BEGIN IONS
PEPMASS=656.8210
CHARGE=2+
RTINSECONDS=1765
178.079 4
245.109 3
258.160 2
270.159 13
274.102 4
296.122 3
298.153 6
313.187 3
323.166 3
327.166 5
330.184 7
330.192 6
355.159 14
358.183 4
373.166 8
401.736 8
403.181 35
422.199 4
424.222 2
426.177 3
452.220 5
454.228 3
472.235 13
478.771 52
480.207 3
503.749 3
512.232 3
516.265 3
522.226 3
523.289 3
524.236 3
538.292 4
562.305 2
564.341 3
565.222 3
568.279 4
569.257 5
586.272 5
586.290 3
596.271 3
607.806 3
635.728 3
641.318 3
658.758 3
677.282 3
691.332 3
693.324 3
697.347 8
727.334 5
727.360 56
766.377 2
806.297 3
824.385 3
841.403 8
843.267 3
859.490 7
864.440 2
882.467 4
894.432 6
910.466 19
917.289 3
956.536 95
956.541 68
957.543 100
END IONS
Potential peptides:
1. DASVVNPNLPTGE (confidence 99%)
Modifications: none
Calculated mass: 1311.6307 Da
Precursor error: -2.4 ppm
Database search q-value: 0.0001
Source protein: Aspartate--tRNA(Asp/Asn) ligase (aspS, Q9A734)
Protein's organism: Caulobacter vibrioides
Specificity: one end was not made by the enzyme
Order not shown by the fragments: D1-S3, P7-N8, P10-E13
Marked peaks: 274.102 is b3; 313.187 is VVN internal; 355.159 is b4-H2O; 373.166 is b4; 403.181 is y4; 454.228 is b5-H2O; 472.235 is b5; 516.265 is y5; 523.289 is PNLPT internal; 569.257 is b6-NH3; 727.360 is y7; 841.403 is y8; 882.467 is a9; 910.466 is b9

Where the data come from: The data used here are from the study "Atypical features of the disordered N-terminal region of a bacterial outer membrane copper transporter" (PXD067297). Sample source (organism): Caulobacter vibrioides NA1000. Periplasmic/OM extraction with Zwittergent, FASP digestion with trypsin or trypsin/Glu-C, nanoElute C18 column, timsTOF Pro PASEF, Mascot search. Sample conditions: strain: NA1000; medium: PYE. enzyme=trypsin. Instrument for these spectra: timsTOF Pro.